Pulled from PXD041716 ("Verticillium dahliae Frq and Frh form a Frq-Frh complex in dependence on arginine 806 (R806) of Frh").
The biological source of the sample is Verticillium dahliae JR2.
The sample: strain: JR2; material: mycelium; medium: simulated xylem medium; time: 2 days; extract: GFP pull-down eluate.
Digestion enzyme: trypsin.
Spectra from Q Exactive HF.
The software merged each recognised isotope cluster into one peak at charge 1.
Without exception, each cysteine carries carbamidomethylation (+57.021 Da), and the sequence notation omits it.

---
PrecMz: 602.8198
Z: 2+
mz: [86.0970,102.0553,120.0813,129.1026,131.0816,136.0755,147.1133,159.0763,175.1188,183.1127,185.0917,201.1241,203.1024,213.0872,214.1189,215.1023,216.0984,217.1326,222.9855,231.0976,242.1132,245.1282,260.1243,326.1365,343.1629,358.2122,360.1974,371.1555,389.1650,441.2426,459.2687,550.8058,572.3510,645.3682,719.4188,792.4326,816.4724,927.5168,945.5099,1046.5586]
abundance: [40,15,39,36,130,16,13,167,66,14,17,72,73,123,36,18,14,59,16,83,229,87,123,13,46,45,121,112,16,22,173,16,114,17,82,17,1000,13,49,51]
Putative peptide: SATEPFIVGQR
How sure: confident, 99%
Calculated mass: 1203.6248 Da
Intensity explained: 88%
Cleavage: one end was not made by the enzyme
Labelled peaks: L/I immonium = 86.0970, E immonium = 102.0553, F immonium = 120.0813, a2 = 131.0816, b2 = 159.0763, y1 = 175.1188, int(TE-CO) = 203.1024, int(TE-H2O) = 213.0872, int(PF-CO) = 217.1326, int(TE) = 231.0976, b3-H2O = 242.1132, int(PF) = 245.1282, b3 = 260.1243, int(PFI) = 358.2122, y3 = 360.1974, b4-H2O = 371.1555, b4 = 389.1650, y4 = 459.2687, y5 = 572.3510, y6 = 719.4188, y7 = 816.4724, y8 = 945.5099, y9 = 1046.5586